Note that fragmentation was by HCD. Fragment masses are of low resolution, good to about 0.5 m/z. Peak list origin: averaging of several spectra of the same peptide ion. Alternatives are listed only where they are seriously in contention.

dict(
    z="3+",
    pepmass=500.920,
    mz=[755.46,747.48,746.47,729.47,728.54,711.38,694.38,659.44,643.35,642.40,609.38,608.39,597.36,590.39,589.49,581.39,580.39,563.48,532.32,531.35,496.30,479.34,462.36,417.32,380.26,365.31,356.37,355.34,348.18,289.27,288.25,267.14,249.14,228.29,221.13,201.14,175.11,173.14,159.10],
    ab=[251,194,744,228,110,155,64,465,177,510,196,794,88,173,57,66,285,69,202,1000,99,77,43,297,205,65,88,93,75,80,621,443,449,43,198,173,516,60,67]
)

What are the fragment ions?
| m/z | ion |
|---|---|
| 175.11 | y1 +R |
| 288.25 | y2 +I |
| 417.32 | y3 +E |
| 531.35 | y4 +N |
| 659.44 | y5 +Q |
| 746.47 | y6 +S |
| 267.14 | b2 +EH |
| 380.26 | b3 +I |
| 608.39 | b5 +DL |
| 755.46 | b6 +F |
| 642.40 | y5-NH3 |
| 249.14 | b2-H2O |
| 590.39 | b5-H2O |
| 580.39 | a5 |
| 532.32 | y4+i |
| 609.38 | b5+i |
| 643.35 | y5-NH3+i |
| 747.48 | y6+i |

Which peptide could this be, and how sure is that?
- EHIDLFSQNEIR (near certain)